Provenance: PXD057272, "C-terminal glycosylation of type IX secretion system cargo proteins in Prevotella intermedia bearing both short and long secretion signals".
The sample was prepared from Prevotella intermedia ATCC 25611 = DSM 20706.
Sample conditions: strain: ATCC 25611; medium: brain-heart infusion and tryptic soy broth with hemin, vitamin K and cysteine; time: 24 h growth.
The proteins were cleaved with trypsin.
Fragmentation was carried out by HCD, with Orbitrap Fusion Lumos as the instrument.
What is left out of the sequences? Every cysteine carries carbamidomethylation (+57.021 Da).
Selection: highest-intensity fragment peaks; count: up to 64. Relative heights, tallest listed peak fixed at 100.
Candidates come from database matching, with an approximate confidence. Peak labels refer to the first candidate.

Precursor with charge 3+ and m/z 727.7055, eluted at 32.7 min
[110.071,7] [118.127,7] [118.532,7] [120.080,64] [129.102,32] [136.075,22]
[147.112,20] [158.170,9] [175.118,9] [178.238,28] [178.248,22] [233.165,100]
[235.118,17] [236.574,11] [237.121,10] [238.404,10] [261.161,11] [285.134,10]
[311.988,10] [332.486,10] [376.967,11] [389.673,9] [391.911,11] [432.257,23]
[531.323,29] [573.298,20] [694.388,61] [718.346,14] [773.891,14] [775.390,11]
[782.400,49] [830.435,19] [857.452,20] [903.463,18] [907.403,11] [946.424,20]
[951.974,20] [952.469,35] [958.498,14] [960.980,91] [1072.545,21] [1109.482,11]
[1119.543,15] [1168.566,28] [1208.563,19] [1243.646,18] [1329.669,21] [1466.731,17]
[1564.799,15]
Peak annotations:
233.165  a2
960.980  y17(2+)
120.080  immonium F
694.388  y6
782.400  y14(2+)
952.469  y17-17(2+)
531.323  y5
432.257  y4
136.075  immonium Y
1329.669  y12
1072.545  y9
857.452  y7
951.974  b17-17(2+)
903.463  y16(2+)
1466.731  y13
235.118  PH internal
958.498  y8
773.891  y14-17(2+)
261.161  b2
175.118  y1
110.071  immonium H
Possible peptides:
#1 FIDNKPHSGINTYYVVASR	99%
Modified residues: none
Molecular formula: C99H149N27O29
Monoisotopic mass: 2180.1015 Da
Precursor error: -3.1 ppm
Intensity explained: 61%
Cleavages seen: 12 of 18
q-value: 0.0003
Measured neutral mass: 2180.095 Da